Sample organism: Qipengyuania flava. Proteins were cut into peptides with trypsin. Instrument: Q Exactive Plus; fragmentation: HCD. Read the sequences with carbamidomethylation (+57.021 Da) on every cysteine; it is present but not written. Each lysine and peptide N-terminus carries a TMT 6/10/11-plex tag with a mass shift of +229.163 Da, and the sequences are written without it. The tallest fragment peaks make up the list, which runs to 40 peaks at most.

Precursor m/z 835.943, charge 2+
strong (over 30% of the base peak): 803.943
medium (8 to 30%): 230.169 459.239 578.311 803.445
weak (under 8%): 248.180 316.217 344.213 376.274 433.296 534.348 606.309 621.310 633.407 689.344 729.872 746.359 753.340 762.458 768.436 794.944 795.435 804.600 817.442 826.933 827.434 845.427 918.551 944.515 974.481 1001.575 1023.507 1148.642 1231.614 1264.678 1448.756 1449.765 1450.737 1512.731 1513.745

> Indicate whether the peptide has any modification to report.
Yes: oxidation on M4.

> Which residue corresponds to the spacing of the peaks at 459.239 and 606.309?
The gap amounts to 147.070; the matching residue is phenylalanine (F) at residue mass 147.068.

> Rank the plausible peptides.
1. NDFM(ox)GVEVTGK	secure, 99%

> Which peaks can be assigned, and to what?
intact tag (230.169), a1 (316.217), b1 (344.213), y1 (376.274), y2 (433.296), b2 (459.239), y3 (534.348), a3 (578.311), b3 (606.309), y4 (633.407), b4-64 (689.344), b4 (753.340), y5 (762.458), precursor-64^2+ (803.943), precursor-18^2+ (826.933), precursor-17^2+ (827.434), y7 (918.551), b7-64 (974.481), y8-64 (1001.575), y9-64 (1148.642), b10-64 (1231.614)